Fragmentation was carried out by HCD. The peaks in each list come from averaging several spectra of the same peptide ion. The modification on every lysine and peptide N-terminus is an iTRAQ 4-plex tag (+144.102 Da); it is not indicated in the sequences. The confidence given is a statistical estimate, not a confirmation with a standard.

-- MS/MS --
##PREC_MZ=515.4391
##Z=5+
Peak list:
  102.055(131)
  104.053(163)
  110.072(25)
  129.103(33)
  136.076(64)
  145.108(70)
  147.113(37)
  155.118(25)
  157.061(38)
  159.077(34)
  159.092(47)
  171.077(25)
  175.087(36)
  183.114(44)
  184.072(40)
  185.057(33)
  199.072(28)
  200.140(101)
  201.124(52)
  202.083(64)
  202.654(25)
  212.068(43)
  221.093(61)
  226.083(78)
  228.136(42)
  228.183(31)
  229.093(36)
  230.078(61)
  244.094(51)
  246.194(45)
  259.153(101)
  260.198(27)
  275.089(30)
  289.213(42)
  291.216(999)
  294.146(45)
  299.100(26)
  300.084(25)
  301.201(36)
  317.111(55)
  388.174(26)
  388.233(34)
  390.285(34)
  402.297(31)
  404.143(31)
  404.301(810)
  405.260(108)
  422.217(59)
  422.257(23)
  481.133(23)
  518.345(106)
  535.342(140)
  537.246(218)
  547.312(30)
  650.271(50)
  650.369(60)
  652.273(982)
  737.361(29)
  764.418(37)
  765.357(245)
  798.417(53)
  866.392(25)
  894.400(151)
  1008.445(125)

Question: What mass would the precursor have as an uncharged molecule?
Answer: A neutral mass of 2572.159 Da follows from (m/z − 1.00728) × 5.

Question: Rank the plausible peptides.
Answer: NYDDIENLGDNNNSSNDMLK
Assignment confidence: 0.99

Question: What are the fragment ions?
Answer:
mz,ion
291.216,y1
404.301,y2
202.654,y2++
535.342,y3
650.369,y4
764.418,y5
259.153,b1
422.217,b2
537.246,b3
652.273,b4
765.357,b5
894.400,b6
1008.445,b7
737.361,a5
184.072,internal NS-H2O
200.140,internal NL-CO
202.083,internal NS
226.083,internal EN-H2O
228.136,internal NL
229.093,internal NN
230.078,internal DN
244.094,internal EN
299.100,internal SND-H2O
317.111,internal SND
404.143,internal SSND
102.055,immonium E
104.053,immonium M
136.076,immonium Y
145.108,intact tag

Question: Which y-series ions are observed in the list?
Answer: y1, y2, y3, y4 and y5.

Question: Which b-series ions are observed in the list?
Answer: b1, b2, b3, b4, b5, b6 and b7.

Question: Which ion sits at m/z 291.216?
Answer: mz=291.216; ion=y1; description=the last residue (K), charge 1+